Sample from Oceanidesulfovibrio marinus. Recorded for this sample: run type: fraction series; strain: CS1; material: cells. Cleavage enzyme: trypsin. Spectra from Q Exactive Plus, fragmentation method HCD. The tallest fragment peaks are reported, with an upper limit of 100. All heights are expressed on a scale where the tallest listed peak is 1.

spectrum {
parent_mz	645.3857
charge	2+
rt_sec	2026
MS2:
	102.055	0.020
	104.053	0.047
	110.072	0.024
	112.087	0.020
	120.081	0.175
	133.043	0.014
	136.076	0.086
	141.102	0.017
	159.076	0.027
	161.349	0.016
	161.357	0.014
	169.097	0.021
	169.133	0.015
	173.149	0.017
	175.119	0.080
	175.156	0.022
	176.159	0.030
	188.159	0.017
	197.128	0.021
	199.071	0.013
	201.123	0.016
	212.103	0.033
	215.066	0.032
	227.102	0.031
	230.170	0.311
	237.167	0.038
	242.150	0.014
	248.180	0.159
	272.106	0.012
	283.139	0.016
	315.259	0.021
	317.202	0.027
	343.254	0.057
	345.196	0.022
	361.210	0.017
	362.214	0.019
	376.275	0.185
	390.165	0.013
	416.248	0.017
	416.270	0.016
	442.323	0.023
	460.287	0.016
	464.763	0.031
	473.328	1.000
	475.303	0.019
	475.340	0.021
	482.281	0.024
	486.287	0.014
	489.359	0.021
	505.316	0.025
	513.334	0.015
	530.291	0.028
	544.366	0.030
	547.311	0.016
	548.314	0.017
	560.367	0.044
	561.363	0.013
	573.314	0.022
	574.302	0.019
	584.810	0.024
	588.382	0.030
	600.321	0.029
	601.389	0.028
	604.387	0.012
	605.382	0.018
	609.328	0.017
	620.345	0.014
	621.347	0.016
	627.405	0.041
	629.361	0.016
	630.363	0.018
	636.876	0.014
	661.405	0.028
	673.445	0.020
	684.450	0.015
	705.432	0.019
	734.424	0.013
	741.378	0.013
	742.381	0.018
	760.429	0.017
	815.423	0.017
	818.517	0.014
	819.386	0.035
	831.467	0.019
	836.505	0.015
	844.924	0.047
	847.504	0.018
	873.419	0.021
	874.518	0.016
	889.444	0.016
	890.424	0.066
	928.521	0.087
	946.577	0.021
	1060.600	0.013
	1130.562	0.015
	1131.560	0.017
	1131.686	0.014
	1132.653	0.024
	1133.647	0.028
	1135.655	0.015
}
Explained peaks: {"y1 +K(+229.16)": 376.28, "y2 +V": 475.34, "y3 +E": 604.39, "y4 +G": 661.41, "y6 +NV": 874.52, "b1 +(+229.16)-W": 416.25, "b2 +N": 530.29, "b3 +V": 629.36, "b5 +GE": 815.42, "prec-NH3(2+)": 636.88, "immonium E": 102.06, "cleaved tag": 230.17}
Putative IDs:
- (+229.16)-WNVGEVK(+229.16) (prob. 90%)
PTMs: a TMT 6/10/11-plex tag on the N-terminus and a TMT 6/10/11-plex tag on K7
Calculated mass: 1288.7545 Da
Mass error: +1.8 ppm
Intensity explained: 17%
Bond coverage: 6 of 6
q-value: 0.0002
From protein: Uncharacterized protein (DQK91_12080, A0A6P1ZIC1)
Protein positions: 133-139
Measured neutral mass: 1288.757 Da
Stretches of unproven order: none
Another precursor seems to contribute: (+229.16)-LVLETQK(+229.16) (2+), giving b2 442.32, y3 605.38, b4 684.45, y4 734.42, y5 847.50, y6 946.58